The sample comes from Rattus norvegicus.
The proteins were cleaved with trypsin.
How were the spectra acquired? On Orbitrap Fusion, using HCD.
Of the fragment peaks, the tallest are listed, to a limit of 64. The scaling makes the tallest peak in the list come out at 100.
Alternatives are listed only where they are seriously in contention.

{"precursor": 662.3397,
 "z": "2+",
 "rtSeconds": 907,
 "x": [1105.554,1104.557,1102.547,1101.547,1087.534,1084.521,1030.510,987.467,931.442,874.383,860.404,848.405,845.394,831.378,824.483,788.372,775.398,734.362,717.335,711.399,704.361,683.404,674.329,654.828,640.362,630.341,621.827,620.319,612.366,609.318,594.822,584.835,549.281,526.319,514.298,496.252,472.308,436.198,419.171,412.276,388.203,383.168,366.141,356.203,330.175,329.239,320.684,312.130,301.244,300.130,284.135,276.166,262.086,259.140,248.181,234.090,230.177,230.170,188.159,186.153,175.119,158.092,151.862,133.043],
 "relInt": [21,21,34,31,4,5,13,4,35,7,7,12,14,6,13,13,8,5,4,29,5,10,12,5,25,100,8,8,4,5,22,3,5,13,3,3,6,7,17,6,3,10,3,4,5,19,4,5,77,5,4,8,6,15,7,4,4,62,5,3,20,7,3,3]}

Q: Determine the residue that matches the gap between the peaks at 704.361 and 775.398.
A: Here the gap is 71.037, a match for alanine (A) with its residue mass of 71.037.

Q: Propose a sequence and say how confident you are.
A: [TMT6plex]-VM[Oxidation]NNAIC[Carbamidomethyl]TR, probability 99%

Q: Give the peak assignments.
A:
Imm-C(cam)	133.04
y1-NH3+	158.09
y1+	175.12
cleaved tag	230.17
y2-NH3+	259.14
y2+	276.17
int NNA	300.13
a1+	301.24
b1+	329.24
b2-CH4SO+	412.28
y3-NH3+	419.17
y3+	436.20
b3-CH4SO+	526.32
y4+	549.28
y5+	620.32
p-CH4SO++	630.34
b4-CH4SO+	640.36
b4+	704.36
b5-CH4SO+	711.40
y6-NH3+	717.34
y6+	734.36
b5+	775.40
b6-CH4SO+	824.48
y7-NH3+	831.38
y7+	848.41
y8-CH4SO+	931.44
b7-H2O+	1030.51

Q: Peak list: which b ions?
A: b1, b4 and b5.